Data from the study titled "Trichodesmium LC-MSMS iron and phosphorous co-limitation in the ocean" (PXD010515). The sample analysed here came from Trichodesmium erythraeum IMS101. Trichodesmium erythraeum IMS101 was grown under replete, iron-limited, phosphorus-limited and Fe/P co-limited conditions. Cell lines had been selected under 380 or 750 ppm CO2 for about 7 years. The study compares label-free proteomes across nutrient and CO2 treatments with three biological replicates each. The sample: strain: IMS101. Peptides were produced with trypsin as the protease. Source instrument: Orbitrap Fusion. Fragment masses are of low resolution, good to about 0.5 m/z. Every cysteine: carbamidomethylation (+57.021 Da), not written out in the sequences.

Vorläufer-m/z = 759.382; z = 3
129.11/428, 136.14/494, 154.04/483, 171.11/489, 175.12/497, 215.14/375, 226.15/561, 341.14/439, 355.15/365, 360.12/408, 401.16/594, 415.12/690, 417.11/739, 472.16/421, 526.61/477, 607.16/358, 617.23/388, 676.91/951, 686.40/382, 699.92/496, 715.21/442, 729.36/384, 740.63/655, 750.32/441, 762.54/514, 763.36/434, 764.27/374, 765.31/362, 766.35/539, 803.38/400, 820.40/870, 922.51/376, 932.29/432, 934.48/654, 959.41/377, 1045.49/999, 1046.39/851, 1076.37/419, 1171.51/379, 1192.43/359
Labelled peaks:
175.12 → b2
803.38 → b8
750.32 → b15++
129.11 → y1-H2O
Interpretation: SSPPSFLSTHPATSTRISQM[Oxidation]K
Probability correct: 0.60